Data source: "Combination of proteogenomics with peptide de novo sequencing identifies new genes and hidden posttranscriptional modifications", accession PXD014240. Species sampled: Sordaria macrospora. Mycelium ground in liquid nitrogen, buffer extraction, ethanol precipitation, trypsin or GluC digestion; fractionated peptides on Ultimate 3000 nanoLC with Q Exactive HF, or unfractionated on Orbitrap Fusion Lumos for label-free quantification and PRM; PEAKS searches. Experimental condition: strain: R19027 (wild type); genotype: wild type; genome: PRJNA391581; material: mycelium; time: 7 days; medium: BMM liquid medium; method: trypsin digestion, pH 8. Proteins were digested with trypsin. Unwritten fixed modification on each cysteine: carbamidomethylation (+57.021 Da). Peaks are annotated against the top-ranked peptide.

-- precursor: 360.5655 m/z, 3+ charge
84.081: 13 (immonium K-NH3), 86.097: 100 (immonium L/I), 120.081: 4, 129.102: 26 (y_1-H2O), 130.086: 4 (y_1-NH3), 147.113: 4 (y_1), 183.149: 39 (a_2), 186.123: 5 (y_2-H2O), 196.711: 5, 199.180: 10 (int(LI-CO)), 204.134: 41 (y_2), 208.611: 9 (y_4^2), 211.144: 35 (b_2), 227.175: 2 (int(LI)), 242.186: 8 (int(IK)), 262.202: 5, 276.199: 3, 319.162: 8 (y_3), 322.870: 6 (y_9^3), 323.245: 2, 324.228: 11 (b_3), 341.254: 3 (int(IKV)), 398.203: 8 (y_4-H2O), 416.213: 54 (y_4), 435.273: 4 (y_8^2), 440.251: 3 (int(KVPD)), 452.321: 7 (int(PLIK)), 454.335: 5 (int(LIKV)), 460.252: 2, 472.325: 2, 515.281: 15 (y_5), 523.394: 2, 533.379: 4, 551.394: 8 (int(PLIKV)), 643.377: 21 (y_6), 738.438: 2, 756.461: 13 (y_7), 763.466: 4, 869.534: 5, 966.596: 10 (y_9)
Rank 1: IPLIKVPDGK (99%)
Calculated monoisotopic mass: 1078.6750 Da; Mass error: -0.3 ppm; Protein: 40S ribosomal protein S12 (SMACR_02194, A0A8S8ZUY9); Observed mass: 1078.675 Da